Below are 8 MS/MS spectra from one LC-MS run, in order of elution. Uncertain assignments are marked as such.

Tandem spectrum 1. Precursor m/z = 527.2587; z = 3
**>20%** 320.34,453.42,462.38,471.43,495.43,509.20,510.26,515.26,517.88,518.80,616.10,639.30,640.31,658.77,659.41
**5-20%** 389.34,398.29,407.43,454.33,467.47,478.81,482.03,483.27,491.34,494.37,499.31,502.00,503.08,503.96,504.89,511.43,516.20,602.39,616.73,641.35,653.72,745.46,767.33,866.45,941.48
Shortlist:
* EGRPSNATQPGFYR, 0.60
Interpreted peaks: 320.34 (y5^2+ or y2-H2O); 398.29 (b8-H2O^2+); 407.43 (b8^2+); 462.38 (b9-H2O^2+); 471.43 (b9^2+); 499.31 (a5); 509.20 (b5-H2O); 639.30 (y5); 640.31 (y5 M+1); 767.33 (y6); 941.48 (b9)

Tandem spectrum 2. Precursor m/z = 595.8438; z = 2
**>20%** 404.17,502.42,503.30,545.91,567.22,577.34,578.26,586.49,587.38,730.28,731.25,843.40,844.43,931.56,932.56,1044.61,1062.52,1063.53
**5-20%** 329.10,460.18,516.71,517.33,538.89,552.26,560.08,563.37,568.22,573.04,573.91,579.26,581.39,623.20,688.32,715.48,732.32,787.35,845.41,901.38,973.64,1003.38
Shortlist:
* KMSELVVSVAK, 0.99
Chemical formula: C52H95N13O16S | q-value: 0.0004 | Order taken from the database: L5-V6, S8-V9
Interpreted peaks: 329.10 (b3-H2O); 404.17 (y4); 503.30 (y5); 586.49 (prec-H2O^2+); 688.32 (b6); 715.48 (y7); 787.35 (b7); 844.43 (y8); 845.41 (y8 M+1); 931.56 (y9); 932.56 (y9 M+1); 973.64 (b9); 1044.61 (b10); 1062.52 (y10); 1063.53 (y10 M+1)

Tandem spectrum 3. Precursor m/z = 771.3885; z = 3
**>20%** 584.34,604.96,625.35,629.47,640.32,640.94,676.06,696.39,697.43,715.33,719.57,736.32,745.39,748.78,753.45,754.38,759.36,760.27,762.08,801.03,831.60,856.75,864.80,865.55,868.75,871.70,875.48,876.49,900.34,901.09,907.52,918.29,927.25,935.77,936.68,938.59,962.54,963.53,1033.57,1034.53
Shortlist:
* GGAAGQAAPAGEAAQAASPQTSTLTK, 0.90
Chemical formula: C95H158N30O37 | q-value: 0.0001 | Order taken from the database: G1-A7, P9-E12, A13-Q15, P19-K26
Interpreted peaks: 584.34 (b8); 604.96 (b15^2+); 640.32 (b16^2+); 676.06 (b17^2+); 719.57 (b18^2+); 864.80 (y18^2+); 875.48 (y8); 876.49 (y8 M+1); 900.34 (y19^2+); 938.59 (b12); 962.54 (y9); 963.53 (y9 M+1); 1033.57 (y10); 1034.53 (y10 M+1)

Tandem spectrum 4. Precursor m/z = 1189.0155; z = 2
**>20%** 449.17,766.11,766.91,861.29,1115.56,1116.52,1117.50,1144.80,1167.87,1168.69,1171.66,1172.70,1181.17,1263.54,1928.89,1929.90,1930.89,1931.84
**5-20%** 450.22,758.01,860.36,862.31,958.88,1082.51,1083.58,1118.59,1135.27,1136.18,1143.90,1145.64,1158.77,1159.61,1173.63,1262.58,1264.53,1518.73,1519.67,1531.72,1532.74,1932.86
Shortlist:
* AAC[Carbamidomethyl]AAWTDVC[Carbamidomethyl]RPGTPGAADNC[Carbamidomethyl]R, 0.90
Chemical formula: C95H149N33O33S3 | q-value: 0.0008 | Order taken from the database: A1-D8, V9-R11, P12-T14, P15-D19, N20-R22
Interpreted peaks: 449.17 (y3); 450.22 (y3 M+1); 766.11 (y14^2+); 860.36 (y8); 1115.56 (y11); 1144.80 (y21-H2O^2+); 1262.58 (b11); 1928.89 (b19)

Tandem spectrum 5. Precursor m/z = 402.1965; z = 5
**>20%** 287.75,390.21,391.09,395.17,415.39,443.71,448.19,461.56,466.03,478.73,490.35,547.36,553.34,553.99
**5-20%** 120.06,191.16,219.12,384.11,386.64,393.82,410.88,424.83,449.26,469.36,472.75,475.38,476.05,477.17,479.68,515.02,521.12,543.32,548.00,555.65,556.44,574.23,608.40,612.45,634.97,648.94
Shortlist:
* FAMPHSILMMHHPSGASR, 0.99
Chemical formula: C87H135N27O22S3 | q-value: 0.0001 | Order taken from the database: F1-A2, H5-I7, G15-R18
Interpreted peaks: 120.06 (immonium F); 191.16 (a2); 219.12 (b2); 287.75 (y6^2+); 390.21 (y4); 424.83 (y8^2+); 477.17 (y5); 478.73 (b12^3+); 490.35 (y9^2+); 515.02 (b9^2+); 521.12 (y14^3+); 553.34 (y15^3+); 555.65 (y10^2+); 574.23 (y6); 612.45 (y11^2+); 648.94 (b11^2+)

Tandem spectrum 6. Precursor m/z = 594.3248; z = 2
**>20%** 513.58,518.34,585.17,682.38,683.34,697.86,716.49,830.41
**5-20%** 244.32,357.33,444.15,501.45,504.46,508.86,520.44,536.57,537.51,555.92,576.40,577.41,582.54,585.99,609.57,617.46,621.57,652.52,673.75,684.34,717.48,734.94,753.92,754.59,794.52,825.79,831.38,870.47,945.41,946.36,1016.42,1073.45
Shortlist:
* DADGIVGWVKK, 0.90
Chemical formula: C54H86N14O16 | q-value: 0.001 | Order taken from the database: D1-A2, D3-I5, G7-K11
Interpreted peaks: 357.33 (y3-NH3); 501.45 (y9^2+); 585.17 (prec-H2O^2+); 617.46 (y5); 716.49 (y6); 717.48 (y6 M+1)

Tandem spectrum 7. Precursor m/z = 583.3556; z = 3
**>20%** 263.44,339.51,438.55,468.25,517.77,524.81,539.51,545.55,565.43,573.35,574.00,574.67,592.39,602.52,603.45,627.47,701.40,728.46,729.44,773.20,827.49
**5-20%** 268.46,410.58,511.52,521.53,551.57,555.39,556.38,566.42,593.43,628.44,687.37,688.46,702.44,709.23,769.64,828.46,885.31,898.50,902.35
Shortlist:
* LQGRPAVVLIVGVNGAGK, 0.90
Chemical formula: C78H138N24O21 | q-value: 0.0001 | Order taken from the database: L1-L9, V13-N14, G15-A16, G17-K18
Interpreted peaks: 468.25 (b9^2+); 524.81 (b10^2+); 545.55 (y6); 574.00 (b11^2+); 602.52 (y7); 603.45 (y7 M+1); 701.40 (y8); 702.44 (y8 M+1); 709.23 (b14^2+); 773.20 (b16^2+)

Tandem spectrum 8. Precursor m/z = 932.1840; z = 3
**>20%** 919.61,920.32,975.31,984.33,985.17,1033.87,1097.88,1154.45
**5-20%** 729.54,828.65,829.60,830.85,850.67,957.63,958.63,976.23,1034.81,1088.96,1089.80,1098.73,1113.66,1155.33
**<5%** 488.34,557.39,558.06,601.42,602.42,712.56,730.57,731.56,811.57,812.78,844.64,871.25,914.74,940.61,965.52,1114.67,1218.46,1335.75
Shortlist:
* VFLQLQVEPPTTTGGIPATIEAVEKR, 0.90
Chemical formula: C126H208N32O39 | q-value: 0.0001 | Order taken from the database: V1-L3, P10-I16, P17-T19, I20-R26
Interpreted peaks: 488.34 (b4); 557.39 (y10^2+); 601.42 (b5); 729.54 (b6); 730.57 (b6 M+1); 811.57 (b7-NH3); 828.65 (b7); 829.60 (b7 M+1); 844.64 (y7); 871.25 (y17^2+); 919.61 (y18^2+); 940.61 (b8-NH3); 957.63 (b8); 958.63 (b8 M+1); 975.31 (y19-H2O^2+); 984.33 (y19^2+); 1033.87 (y20^2+); 1097.88 (y21^2+); 1113.66 (y10); 1114.67 (y10 M+1); 1154.45 (y22^2+); 1218.46 (y23^2+); 1335.75 (b12-H2O)

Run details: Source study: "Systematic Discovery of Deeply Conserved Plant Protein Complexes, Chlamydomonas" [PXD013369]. This sample is of Chlamydomonas reinhardtii origin. Sample details: run type: fraction series; material: whole cells; fraction: 50. Cleavage enzyme: trypsin. For these spectra the fragmentation method was CID. The fragment scans are low resolution (about ±0.5 m/z).